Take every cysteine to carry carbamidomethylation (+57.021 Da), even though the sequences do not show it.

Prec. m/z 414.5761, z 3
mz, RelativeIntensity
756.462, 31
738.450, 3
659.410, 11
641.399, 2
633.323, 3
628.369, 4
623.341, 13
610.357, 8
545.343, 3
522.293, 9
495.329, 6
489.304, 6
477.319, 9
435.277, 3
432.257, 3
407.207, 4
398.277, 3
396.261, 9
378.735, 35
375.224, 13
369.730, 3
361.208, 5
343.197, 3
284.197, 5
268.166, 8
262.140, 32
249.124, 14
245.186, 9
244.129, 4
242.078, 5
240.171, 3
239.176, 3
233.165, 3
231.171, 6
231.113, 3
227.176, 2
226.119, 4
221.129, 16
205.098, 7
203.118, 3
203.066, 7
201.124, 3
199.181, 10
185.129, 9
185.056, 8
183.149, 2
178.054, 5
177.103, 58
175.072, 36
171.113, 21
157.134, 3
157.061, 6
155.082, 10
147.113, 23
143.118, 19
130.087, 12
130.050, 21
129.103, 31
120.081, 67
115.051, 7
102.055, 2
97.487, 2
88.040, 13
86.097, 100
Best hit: ESGVLPGIKVDK
Confidence in the match: secure
Elemental formula: C55H96N14O18 | Calculated monoisotopic mass: 1240.7027 Da | Precursor mass error: +3.0 ppm | Explained intensity: 45% | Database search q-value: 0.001 | Neutral mass: 1240.706 Da | Order taken from the database: E1-V4, G7-I8
Annotation: 86.097 imm. L/I, 378.735 y(7)(2+), 262.140 y(2), 129.103 y(1)-18, 756.462 y(7), 147.113 y(1), 88.040 imm. D, 130.087 y(1)-17, 659.410 y(6), 396.261 internal-PGIK, 268.166 internal-LPG, 610.357 internal-PGIKVD, 489.304 y(4), 495.329 internal-PGIKV, 361.208 y(3), 244.129 y(2)-18, 398.277 internal-GIKV, 369.730 y(7)-18(2+), 432.257 b(9)-18(2+), 738.450 y(7)-18, 343.197 y(3)-18, 435.277 y(8)(2+), 102.055 a(1), 641.399 y(6)-18

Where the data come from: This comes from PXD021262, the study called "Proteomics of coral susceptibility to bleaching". Sample details: organism: Montipora capitata; material: coral tissue and skeletal matrix. The protease used was trypsin. Measured on Q Exactive (HCD).